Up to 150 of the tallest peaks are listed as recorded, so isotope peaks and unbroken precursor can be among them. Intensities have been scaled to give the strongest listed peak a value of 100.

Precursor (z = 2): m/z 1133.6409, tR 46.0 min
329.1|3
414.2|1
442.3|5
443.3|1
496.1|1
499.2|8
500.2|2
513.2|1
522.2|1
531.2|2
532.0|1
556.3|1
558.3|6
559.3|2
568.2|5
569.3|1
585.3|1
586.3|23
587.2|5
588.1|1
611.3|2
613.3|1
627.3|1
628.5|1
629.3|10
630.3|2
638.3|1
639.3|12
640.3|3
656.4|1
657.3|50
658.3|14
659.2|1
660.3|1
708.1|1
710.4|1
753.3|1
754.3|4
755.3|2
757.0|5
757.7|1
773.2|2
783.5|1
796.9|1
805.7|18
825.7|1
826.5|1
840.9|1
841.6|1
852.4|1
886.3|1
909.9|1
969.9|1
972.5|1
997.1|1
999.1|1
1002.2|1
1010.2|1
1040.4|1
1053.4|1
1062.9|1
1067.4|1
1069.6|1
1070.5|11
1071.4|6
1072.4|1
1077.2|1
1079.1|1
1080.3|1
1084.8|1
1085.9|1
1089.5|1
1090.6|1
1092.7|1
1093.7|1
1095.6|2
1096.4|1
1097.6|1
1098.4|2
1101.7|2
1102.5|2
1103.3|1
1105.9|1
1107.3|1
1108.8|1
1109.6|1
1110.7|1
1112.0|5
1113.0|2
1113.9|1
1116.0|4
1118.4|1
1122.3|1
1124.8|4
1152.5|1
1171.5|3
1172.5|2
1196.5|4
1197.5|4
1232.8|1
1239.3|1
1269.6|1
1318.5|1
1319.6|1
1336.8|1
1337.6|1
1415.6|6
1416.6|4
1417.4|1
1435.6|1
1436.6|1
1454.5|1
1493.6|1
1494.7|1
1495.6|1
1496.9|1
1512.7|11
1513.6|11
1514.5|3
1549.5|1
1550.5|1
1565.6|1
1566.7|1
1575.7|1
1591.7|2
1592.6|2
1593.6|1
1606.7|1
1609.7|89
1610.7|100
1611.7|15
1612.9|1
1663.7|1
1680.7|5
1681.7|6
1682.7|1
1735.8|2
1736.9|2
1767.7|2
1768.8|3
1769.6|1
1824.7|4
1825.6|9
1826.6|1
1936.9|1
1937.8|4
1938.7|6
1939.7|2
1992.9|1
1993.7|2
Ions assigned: y9 = 1070.5; y10 +T = 1171.5; y12 +PF = 1415.6; y13 +P = 1512.7; y13²⁺ = 757.0; y14 +P = 1609.7; y14²⁺ = 805.7; y15 +A = 1680.7; y16 +S = 1767.7; y18 +LG = 1937.8; b1 +[TMT6plex]-V = 329.1; b2 +L = 442.3; b3 +G = 499.2; b4 +S = 586.3; b5 +A = 657.3; b6 +P = 754.3; b9 +PPF = 1095.6; b10 +T = 1196.5; y14-NH3 = 1592.6; b4-H2O = 568.2; b5-H2O = 639.3; a4 = 558.3; a5 = 629.3; b2+i = 443.3; b3+i = 500.2; b4-H2O+i = 569.3; b4+i = 587.2; b5+i = 658.3; y9+i = 1071.4; b9+i = 1096.4; y10+i = 1172.5; b10+i = 1197.5; y12+i = 1416.6; y13+i = 1513.6; y14-NH3+i = 1593.6; y14+i = 1610.7; y15+i = 1681.7; y16+i = 1768.8
Proposed sequence: [TMT6plex]-VLGSAPPPFTPSLLEQEVR - 0.99
Calculated mass: 2265.2572 Da; Matched intensity: 75%; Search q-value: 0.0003; Protein match: Uncharacterized protein MISP3 (MISP3, Q96FF7); Taxon: Homo sapiens; Order not fixed by the main ion series: P8-F9, P11-R19

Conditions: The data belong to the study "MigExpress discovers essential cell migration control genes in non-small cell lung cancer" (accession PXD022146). The material is from Homo sapiens. Proteomes of 54 non-small cell lung cancer cell lines, classed by measured migration speed, were profiled to find genes whose expression differs between fast- and slow-migrating cells. Cell lines were multiplexed with TMT10plex together with a pooled reference, and each plex was fractionated before LC-MS. Experimental condition: material: cultured cells (cell lysate); medium: RPMI with 10% FBS. Proteins were cut into peptides with trypsin. MS instrument: Orbitrap Fusion Lumos | fragmentation: CID. Low-resolution MS/MS; allow 0.5 m/z on fragment masses.